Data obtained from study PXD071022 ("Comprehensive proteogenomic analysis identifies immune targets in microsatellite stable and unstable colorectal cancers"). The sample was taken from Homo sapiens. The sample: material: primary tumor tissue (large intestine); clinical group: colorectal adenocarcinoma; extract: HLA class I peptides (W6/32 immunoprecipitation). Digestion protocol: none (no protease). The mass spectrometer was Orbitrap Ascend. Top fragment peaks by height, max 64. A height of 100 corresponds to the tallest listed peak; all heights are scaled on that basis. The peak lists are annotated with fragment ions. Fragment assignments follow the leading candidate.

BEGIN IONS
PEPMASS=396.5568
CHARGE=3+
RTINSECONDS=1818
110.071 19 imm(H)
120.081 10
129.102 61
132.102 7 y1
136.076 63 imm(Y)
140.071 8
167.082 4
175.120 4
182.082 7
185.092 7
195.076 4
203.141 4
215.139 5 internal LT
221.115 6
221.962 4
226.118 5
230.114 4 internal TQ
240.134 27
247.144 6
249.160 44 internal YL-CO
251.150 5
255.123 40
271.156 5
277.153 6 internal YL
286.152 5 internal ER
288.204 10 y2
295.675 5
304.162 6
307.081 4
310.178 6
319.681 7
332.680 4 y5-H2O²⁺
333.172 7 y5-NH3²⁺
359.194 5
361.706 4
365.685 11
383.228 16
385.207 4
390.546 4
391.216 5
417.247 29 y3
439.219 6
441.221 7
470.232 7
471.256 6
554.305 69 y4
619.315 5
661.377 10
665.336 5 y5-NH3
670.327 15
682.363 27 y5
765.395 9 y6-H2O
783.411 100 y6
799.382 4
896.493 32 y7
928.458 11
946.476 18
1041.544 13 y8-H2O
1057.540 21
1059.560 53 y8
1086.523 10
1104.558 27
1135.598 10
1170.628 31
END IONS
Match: KYLTQHERI (very high, 99%)
Modifications: none
Molecular formula: C53H86N16O15
Calculated mass: 1186.6459 Da
Matched intensity: 52%
Bonds covered: 8 of 8
Protein: Zinc finger protein 473 (ZNF473, Q8WTR7)
Precursor neutral mass: 1186.649 Da
Order not shown by the fragments: none